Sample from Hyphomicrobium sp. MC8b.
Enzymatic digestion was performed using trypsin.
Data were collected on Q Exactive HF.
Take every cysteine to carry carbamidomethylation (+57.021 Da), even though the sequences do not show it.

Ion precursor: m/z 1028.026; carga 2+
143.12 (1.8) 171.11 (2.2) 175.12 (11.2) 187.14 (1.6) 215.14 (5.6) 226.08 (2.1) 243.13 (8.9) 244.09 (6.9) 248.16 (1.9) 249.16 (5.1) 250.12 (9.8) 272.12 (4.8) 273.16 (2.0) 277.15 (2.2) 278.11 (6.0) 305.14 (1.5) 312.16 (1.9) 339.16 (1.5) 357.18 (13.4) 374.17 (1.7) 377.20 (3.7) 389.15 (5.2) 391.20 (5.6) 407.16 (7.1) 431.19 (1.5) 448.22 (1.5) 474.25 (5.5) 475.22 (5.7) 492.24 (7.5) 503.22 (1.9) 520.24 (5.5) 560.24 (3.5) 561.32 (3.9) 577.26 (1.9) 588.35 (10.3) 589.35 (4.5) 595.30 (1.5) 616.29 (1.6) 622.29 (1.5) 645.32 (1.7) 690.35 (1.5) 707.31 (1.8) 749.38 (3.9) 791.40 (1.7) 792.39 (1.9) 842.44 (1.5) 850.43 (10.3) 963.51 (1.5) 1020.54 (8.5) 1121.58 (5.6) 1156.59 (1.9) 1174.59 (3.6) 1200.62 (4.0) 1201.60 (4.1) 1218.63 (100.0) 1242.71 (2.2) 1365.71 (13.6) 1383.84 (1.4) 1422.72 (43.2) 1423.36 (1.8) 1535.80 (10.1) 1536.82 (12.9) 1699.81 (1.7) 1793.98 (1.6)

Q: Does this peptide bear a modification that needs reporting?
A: No, there is none to report.

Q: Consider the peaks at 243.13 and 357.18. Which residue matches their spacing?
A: The separation is 114.05, consistent with asparagine (N) at residue mass 114.04.

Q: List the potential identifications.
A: IENYLGFPTGITGMALMAR (0.99)

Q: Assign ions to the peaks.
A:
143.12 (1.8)[LG-CO internal] 171.11 (2.2)[LG internal] 175.12 (11.2)[y1] 187.14 (1.6)[unknown] 215.14 (5.6)[a2] 226.08 (2.1)[EN-H2O internal] 243.13 (8.9)[b2] 244.09 (6.9)[EN internal] 248.16 (1.9)[unknown] 249.16 (5.1)[YL-CO internal] 250.12 (9.8)[NY-CO internal] 272.12 (4.8)[unknown] 273.16 (2.0)[unknown] 277.15 (2.2)[YL internal] 278.11 (6.0)[NY internal] 305.14 (1.5)[unknown] 312.16 (1.9)[unknown] 339.16 (1.5)[b3-H2O] 357.18 (13.4)[b3] 374.17 (1.7)[unknown] 377.20 (3.7)[y3] 389.15 (5.2)[ENY-H2O internal] 391.20 (5.6)[NYL internal] 407.16 (7.1)[ENY internal] 431.19 (1.5)[unknown] 448.22 (1.5)[unknown] 474.25 (5.5)[unknown] 475.22 (5.7)[unknown] 492.24 (7.5)[a4] 503.22 (1.9)[b4-NH3] 520.24 (5.5)[b4] 560.24 (3.5)[unknown] 561.32 (3.9)[y5] 577.26 (1.9)[unknown] 588.35 (10.3)[unknown] 589.35 (4.5)[unknown] 595.30 (1.5)[unknown] 616.29 (1.6)[b5-NH3] 622.29 (1.5)[unknown] 645.32 (1.7)[unknown] 690.35 (1.5)[b6] 707.31 (1.8)[unknown] 749.38 (3.9)[y7] 791.40 (1.7)[unknown] 792.39 (1.9)[unknown] 842.44 (1.5)[unknown] 850.43 (10.3)[y8] 963.51 (1.5)[y9] 1020.54 (8.5)[y10] 1121.58 (5.6)[y11] 1156.59 (1.9)[unknown] 1174.59 (3.6)[unknown] 1200.62 (4.0)[y12-H2O] 1201.60 (4.1)[y12-NH3] 1218.63 (100.0)[y12] 1242.71 (2.2)[unknown] 1365.71 (13.6)[y13] 1383.84 (1.4)[unknown] 1422.72 (43.2)[y14] 1423.36 (1.8)[unknown] 1535.80 (10.1)[y15] 1536.82 (12.9)[y15 isotope] 1699.81 (1.7)[unknown] 1793.98 (1.6)[unknown]

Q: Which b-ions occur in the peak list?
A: b2, b3, b4 and b6.

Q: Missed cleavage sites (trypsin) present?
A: None.

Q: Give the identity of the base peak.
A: What appears at m/z 1218.63 is y12, namely the last 12 residues (PTGITGMALMAR), charge 1+.

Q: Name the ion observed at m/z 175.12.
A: Identity of m/z 175.12: y1 - the last residue (R), charge 1+.